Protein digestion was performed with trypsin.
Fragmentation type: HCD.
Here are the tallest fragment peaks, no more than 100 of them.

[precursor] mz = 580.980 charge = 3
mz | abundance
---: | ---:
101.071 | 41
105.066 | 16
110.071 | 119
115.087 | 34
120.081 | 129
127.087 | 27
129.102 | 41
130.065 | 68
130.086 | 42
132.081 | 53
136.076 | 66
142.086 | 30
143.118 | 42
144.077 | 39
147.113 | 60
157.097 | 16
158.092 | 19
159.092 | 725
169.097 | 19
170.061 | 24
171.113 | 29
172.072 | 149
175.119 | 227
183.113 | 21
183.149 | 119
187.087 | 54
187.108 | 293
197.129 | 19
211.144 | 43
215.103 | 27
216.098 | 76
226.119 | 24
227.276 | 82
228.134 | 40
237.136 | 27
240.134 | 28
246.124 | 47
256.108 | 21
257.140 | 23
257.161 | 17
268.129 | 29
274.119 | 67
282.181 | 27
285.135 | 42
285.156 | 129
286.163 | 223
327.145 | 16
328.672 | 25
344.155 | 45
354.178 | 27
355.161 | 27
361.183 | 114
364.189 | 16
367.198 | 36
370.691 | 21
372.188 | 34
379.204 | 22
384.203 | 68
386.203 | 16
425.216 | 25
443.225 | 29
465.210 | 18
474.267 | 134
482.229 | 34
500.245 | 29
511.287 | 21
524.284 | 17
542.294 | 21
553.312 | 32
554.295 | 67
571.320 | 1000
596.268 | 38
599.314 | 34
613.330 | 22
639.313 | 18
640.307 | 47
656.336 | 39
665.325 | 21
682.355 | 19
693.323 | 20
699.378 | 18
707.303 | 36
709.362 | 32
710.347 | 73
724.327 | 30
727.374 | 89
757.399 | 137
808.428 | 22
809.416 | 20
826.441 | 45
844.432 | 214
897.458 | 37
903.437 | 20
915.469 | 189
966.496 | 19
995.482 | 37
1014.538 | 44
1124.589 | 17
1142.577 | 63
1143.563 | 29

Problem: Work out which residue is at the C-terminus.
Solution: Arginine (R).

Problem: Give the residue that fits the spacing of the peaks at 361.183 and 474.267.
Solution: It works out to 113.084, which fits leucine or isoleucine (L/I) (residue mass 113.084).

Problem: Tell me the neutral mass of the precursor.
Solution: 1739.918 Da, the result of (m/z minus 1.00728) times 3.

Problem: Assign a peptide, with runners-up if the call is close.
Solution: NGISQVGAVASWPIADR (90%)

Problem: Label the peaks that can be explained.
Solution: imm. Q at 101.071, int VG-CO at 129.102, int GI-CO at 143.118, a2 at 144.077, int VG at 157.097, y1-NH3 at 158.092, imm. W at 159.092, int GI at 171.113, b2 at 172.072, y1 at 175.119, int PI-CO at 183.149, int PI at 211.144, int SQ at 216.098, int QV at 228.134, int SW-CO at 246.124, int SW-H2O at 256.108, a3 at 257.161, b3-NH3 at 268.129, int SW at 274.119, int PIA at 282.181, b3 at 285.156, y5^2 at 286.163, y3-NH3 at 344.155, b4-H2O at 354.178, b4-NH3 at 355.161, y3 at 361.183, y6-NH3^2 at 370.691, b4 at 372.188, y6^2 at 379.204, int GISQ at 386.203, y4 at 474.267, b5 at 500.245, y5-H2O at 553.312, y5-NH3 at 554.295, y5 at 571.320, b6 at 599.314, b7-NH3 at 639.313, b7 at 656.336, a8 at 699.378, b8-H2O at 709.362, b8-NH3 at 710.347, b8 at 727.374, y6 at 757.399, b9-H2O at 808.428, b9-NH3 at 809.416, b9 at 826.441, y7 at 844.432, y8-H2O at 897.458, y8 at 915.469, b11-H2O at 966.496, y9 at 1014.538, y11-H2O at 1124.589
Probable second peptide in the scan: DVFVHFSAIQNDGYK [z=3] - y1 at 147.113, b2 at 215.103, y3 at 367.198, y5 at 596.268, y6 at 724.327, b8 at 903.437, y9 at 995.482